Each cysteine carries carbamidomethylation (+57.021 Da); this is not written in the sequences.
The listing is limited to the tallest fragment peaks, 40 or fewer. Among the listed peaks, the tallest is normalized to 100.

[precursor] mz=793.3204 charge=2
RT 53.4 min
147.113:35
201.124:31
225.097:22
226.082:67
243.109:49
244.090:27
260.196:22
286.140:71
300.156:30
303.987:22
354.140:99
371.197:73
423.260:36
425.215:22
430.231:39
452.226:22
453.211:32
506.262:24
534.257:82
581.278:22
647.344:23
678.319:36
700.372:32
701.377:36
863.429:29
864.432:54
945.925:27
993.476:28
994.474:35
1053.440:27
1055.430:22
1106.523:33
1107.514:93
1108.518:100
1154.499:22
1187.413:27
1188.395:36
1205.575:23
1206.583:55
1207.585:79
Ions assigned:
147.113,y1
430.231,y4
1187.413,y10
286.140,b3
Best candidate: GLDIGM[Oxidation]MDM[Oxidation]CPGEK (confidence 30%); or GLDIGMM[Oxidation]DM[Oxidation]CPGEK (confidence 30%); or GLDIGM[Oxidation]M[Oxidation]DMCPGEK (confidence 30%)
The peaks do not settle the modification site.
Organism: Bos taurus

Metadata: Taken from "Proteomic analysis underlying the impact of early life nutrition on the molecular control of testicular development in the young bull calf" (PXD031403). Sample source (organism): Bos taurus. Conditions of this sample: material: testes parenchyma. The proteins were cleaved with trypsin. Peptides were fragmented with HCD and the spectra were recorded on Q Exactive.